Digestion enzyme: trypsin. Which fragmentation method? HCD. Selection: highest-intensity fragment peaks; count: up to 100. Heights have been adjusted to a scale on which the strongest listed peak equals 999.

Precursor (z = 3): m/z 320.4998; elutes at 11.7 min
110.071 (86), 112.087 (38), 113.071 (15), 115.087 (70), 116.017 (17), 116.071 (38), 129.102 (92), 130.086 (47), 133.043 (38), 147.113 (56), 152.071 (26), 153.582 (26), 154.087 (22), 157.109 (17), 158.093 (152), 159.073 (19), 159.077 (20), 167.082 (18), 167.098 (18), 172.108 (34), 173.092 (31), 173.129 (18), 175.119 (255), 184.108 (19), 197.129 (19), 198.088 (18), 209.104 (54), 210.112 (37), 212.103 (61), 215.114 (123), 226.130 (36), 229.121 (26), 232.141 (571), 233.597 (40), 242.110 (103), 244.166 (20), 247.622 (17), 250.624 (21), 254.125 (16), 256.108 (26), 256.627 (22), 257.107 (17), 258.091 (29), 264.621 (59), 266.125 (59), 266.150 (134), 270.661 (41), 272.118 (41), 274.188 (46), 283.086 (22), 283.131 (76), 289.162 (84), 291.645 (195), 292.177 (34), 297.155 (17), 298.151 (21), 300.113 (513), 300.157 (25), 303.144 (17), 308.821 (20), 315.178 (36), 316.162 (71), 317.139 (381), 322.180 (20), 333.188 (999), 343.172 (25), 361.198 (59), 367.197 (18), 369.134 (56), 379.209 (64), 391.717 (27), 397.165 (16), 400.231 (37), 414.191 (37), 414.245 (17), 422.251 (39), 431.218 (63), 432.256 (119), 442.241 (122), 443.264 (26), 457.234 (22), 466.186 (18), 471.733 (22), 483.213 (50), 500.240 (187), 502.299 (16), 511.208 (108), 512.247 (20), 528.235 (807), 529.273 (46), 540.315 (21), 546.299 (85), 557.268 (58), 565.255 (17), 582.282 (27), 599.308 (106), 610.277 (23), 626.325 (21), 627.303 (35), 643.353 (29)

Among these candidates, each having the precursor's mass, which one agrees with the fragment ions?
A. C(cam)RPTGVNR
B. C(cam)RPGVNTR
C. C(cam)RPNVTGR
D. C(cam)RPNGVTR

Option C, C(cam)RPNVTGR. b and y ions with a match: 9 for A, 8 for B, 15 for C and 11 for D.

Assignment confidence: very strong
Ions assigned:
y3 333.188
b4 528.235
y2 232.141
b2-NH3 300.113
b2 317.139
y1 175.119
a4 500.240
y1-NH3 158.093
y2-NH3 215.114
y4 432.256
b4-NH3 511.208
a5 599.308
y5 546.299
y3-NH3 316.162
internal PN 212.103
b4++ 264.621
y5-NH3 529.273
a1 133.043
imm(R-NH3) 112.087
b3 414.191
y7++ 400.231
y3-H2O 315.178
b5 627.303
y6 643.353
y7-NH3++ 391.717
b4-NH3++ 256.108
b5-NH3 610.277
y6-NH3 626.325
internal TG 159.077
y6++ 322.180
b2++ 159.073
internal PN-CO 184.108
y3++ 167.098
y1-H2O 157.109
y4-H2O 414.245
b3-NH3 397.165